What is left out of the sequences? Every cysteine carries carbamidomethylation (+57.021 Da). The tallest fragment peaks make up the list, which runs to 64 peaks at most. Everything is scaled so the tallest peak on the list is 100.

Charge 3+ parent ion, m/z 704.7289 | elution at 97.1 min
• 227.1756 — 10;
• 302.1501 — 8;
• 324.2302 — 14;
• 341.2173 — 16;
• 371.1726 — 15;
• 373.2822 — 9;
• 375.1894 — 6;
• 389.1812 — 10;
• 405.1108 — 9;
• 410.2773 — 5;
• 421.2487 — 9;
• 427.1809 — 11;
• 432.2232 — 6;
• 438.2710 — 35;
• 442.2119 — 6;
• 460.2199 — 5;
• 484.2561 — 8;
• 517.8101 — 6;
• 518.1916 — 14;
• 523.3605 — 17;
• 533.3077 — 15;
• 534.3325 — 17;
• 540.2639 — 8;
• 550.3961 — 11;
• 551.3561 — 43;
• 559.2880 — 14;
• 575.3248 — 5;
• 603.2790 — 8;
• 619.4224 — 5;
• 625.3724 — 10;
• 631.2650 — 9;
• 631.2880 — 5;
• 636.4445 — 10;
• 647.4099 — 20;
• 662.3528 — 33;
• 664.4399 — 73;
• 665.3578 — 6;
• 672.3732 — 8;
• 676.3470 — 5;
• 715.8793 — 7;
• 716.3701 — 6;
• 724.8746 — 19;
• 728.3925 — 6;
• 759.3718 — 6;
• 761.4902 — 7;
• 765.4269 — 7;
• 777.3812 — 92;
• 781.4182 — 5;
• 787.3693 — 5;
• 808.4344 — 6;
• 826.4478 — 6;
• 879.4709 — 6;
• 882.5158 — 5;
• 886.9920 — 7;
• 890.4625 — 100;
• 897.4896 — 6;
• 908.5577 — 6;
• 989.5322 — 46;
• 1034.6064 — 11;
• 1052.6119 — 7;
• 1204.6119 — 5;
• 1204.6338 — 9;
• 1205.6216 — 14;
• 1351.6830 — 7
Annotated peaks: 227.1756 [b2] | 302.1501 [int(PFG)] | 324.2302 [int(PIL)] | 341.2173 [b3] | 373.2822 [y3] | 389.1812 [int(PFGS)] | 410.2773 [a4] | 421.2487 [b4-NH3] | 438.2710 [b4] | 460.2199 [int(PFGSA)] | 518.1916 [int(LDEC)] | 523.3605 [a5] | 533.3077 [y4] | 534.3325 [b5-NH3] | 551.3561 [b5] | 559.2880 [int(PFGSAV)] | 625.3724 [int(PILPFG)] | 636.4445 [a6] | 647.4099 [b6-NH3] | 662.3528 [y5] | 664.4399 [b6] | 676.3470 [y12++] | 724.8746 [y13++] | 759.3718 [y6-H2O] | 761.4902 [b7] | 777.3812 [y6] | 781.4182 [y14++] | 890.4625 [y7] | 908.5577 [b8] | 989.5322 [y8] | 1034.6064 [b10-H2O] | 1052.6119 [b10] | 1204.6338 [y11] | 1351.6830 [y12]
Call: LLNPILPFGSAVLDECLLK, 50%; else ILNPILPFGSAVLDECLLK, 50%
Measured neutral mass: 2111.165 Da

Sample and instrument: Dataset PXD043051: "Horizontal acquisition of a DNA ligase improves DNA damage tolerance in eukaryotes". Derived from Adineta vaga. Experimental condition: material: whole animal soluble protein extract. Digestion was done with trypsin. Mass spectrometer: timsTOF Pro.